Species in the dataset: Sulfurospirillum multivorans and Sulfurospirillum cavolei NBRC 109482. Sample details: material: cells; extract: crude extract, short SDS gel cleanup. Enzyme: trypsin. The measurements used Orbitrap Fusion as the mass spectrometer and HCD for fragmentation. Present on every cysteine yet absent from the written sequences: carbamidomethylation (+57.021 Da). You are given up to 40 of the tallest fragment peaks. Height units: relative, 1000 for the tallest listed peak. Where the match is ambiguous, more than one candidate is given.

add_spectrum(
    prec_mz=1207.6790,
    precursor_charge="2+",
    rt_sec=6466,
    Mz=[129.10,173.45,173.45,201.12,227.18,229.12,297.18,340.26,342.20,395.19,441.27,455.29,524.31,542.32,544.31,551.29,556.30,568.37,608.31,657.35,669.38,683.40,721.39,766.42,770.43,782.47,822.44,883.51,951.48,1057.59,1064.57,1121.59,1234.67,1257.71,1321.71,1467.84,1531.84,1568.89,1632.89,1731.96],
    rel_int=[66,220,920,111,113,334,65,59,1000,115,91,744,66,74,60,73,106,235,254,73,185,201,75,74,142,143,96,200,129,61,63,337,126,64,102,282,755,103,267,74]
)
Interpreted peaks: y3 +M(+15.99)TK = 395.19, y5 +GV = 551.29, y6 +G = 608.31, y7 +L = 721.39, y8 +T = 822.44, y9 +E = 951.48, y10 +I = 1064.57, y11 +G = 1121.59, y12 +L = 1234.67, y13 +S = 1321.71, y15 +PL = 1531.84, y15^2+ = 766.42, y16 +T = 1632.89, y17 +V = 1731.96, b2 +DI = 229.12, b3 +L = 342.20, b4 +L = 455.29, b5 +L = 568.37, b6 +D = 683.40, b7 +V = 782.47, b8 +T = 883.51, y1-H2O = 129.10, y6-CH4SO = 544.31, y11-CH4SO = 1057.59, y13-CH4SO = 1257.71, y15-CH4SO = 1467.84, y16-CH4SO = 1568.89, a2 = 201.12, internal-IL = 227.18, internal-ILL = 340.26, internal-LLDV = 441.27
Sequences that fit: {"DILLLDVTPLSLGIETLGGVM(+15.99)TK": 0.99}
PTMs: oxidation on M21 | Elemental formula: C108H188N24O35S | Error: +1.9 ppm | Explained intensity: 78% | Source protein: Chaperone protein DnaK (dnaK, A0AA86AMD5) | Location: 382-404 | Precursor neutral mass: 2413.343 Da